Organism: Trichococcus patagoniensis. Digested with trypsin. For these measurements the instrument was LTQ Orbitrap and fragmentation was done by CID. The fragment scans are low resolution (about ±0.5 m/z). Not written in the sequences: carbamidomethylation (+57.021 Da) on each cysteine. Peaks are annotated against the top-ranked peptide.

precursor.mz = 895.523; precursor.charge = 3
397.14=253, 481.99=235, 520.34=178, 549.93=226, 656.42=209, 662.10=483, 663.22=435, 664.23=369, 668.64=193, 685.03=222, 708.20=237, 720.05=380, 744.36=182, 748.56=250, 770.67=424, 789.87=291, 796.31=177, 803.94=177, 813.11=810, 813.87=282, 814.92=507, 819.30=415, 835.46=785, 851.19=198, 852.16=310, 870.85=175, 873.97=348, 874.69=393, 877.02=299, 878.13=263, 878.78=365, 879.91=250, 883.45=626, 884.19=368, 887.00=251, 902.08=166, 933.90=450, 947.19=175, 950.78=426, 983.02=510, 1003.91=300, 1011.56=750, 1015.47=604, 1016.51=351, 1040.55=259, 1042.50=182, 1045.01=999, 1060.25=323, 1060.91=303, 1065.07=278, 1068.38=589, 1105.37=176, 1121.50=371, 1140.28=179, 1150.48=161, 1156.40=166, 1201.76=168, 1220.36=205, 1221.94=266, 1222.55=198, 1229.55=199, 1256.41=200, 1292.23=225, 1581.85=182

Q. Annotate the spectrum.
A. {"656.42": "y_6", "1015.47": "y_9 +TEE", "1229.55": "y_11 +TI", "813.11": "y_15 2+", "933.90": "y_17 2+ +KI", "983.02": "y_18 2+ +V", "1011.56": "y_19 2+ +G", "1068.38": "y_20 2+ +L", "819.30": "b_8", "685.03": "b_13 2+", "835.46": "b_16 2+ +STI", "950.78": "b_18 2+ +TE", "1065.07": "b_20 2+ +EV", "1121.50": "b_21 2+ +I", "1220.36": "b_23 2+ +VV", "803.94": "y_15-H2O 2+", "1042.50": "b_10-H2O", "877.02": "b_17-H2O 2+", "1016.51": "y_9 M+1"}

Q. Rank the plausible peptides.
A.
  VLSHLLGVKIPNPSTITEEVIVVAR - 0.90

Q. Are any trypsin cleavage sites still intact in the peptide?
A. 1, namely after K9.